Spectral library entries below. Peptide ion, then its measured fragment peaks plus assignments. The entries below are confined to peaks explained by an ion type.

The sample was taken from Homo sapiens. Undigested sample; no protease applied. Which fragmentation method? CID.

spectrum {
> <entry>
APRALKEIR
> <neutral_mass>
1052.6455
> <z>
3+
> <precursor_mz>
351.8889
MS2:
175.120 = 13.0 <y1>; 200.122 = 18.6 <y3-H2O++>; 264.660 = 26.2 <y4-NH3++>; 273.175 = 11.7 <y4++>; 288.204 = 74.9 <y2>; 319.212 = 24.9 <b6++>; 328.211 = 77.1 <y8+++>; 345.887 = 31.5 <prec-H2O+++>; 346.215 = 27.2 <prec-NH3+++>; 374.731 = 20.3 <b7-H2O++>;
383.735 = 45.2 <b7++>; 396.238 = 16.2 <b4>; 399.238 = 10.5 <y3-H2O>; 417.245 = 100.0 <y3>; 443.287 = 11.6 <y7++>; 491.812 = 72.9 <y8++>; 509.320 = 81.1 <b5>; 545.341 = 26.4 <y4>
}
How sure: 99%

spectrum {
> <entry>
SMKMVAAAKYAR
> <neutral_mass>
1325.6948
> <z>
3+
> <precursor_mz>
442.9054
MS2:
143.082 = 10.3 <int. AA>; 191.085 = 10.8 <a2>; 246.156 = 4.0 <y2>; 269.160 = 6.0 <y4++>; 304.678 = 5.1 <y5++>; 340.199 = 9.2 <y6++>; 370.215 = 14.5 <y10+++>; 375.716 = 12.6 <y7++>; 409.220 = 40.2 <y3>; 413.894 = 9.7 <y11+++>;
414.226 = 9.8 <y11+++ iso1>; 425.249 = 14.9 <y8++>; 436.900 = 3.3 <prec-H2O+++>; 437.235 = 5.7 <prec-NH3+++>; 478.215 = 3.9 <b4>; 490.771 = 59.4 <y9++>; 537.314 = 14.2 <y4>; 546.307 = 6.8 <y10-NH3++>; 554.819 = 100.0 <y10++>; 577.282 = 4.8 <b5>;
608.353 = 5.2 <y5>; 648.324 = 4.6 <b6>; 679.391 = 4.1 <y6>; 719.356 = 3.6 <b7>; 750.425 = 6.5 <y7>; 790.398 = 6.3 <b8>
}
How sure: 99%

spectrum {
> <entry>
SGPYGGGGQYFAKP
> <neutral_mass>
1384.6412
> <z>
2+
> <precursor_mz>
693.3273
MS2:
462.267 = 14.2 <y4>; 501.206 = 6.8 <b6-H2O>; 621.304 = 54.0 <y12++>; 625.332 = 11.4 <y5>; 635.786 = 12.9 <b13++>; 761.310 = 12.0 <b9>; 810.406 = 7.9 <y7>; 906.371 = 12.3 <b10-H2O>; 981.482 = 35.5 <y10>; 1071.455 = 34.5 <b11>;
1124.474 = 24.9 <b12-H2O>; 1142.489 = 100.0 <b12>; 1144.547 = 7.5 <y11>; 1270.596 = 11.7 <b13>
}
How sure: 99%